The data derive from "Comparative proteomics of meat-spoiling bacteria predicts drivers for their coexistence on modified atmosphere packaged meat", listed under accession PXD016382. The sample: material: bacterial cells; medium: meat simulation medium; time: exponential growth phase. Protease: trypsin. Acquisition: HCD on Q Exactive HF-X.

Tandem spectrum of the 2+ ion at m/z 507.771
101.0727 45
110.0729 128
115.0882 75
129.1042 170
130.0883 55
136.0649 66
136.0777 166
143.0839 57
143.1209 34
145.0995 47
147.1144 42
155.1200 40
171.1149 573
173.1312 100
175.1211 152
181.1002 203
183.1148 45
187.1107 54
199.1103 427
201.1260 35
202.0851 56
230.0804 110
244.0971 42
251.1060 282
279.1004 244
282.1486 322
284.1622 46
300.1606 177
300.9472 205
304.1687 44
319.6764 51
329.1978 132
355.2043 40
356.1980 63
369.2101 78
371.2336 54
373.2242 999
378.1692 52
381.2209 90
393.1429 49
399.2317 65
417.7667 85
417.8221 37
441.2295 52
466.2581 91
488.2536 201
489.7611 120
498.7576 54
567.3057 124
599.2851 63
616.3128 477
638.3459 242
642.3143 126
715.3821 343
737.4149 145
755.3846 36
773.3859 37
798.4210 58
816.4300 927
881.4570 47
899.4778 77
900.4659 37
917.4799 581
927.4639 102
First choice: PTTVQDPTR
Reliability: confident, 99%
Modifications: none | Elemental formula: C42H71N13O16 | Theoretical neutral mass: 1013.5142 Da | Share of listed intensity explained: 64% | Backbone bonds with an ion: 7 of 8 | Observed mass: 1013.527 Da | Order not shown by the fragments: P7-T8
Peak identities:
175.1211,y1
373.2242,y3
488.2536,y4
616.3128,y5
715.3821,y6
816.4300,y7
917.4799,y8
199.1103,b2
300.1606,b3
399.2317,b4
642.3143,b6
356.1980,y3-NH3
599.2851,y5-NH3
798.4210,y7-H2O
899.4778,y8-H2O
181.1002,b2-H2O
282.1486,b3-H2O
381.2209,b4-H2O
171.1149,a2
371.2336,a4
173.1312,internal TV-CO
183.1148,internal TV-H2O
201.1260,internal TV
244.0971,internal QD
101.0727,immonium Q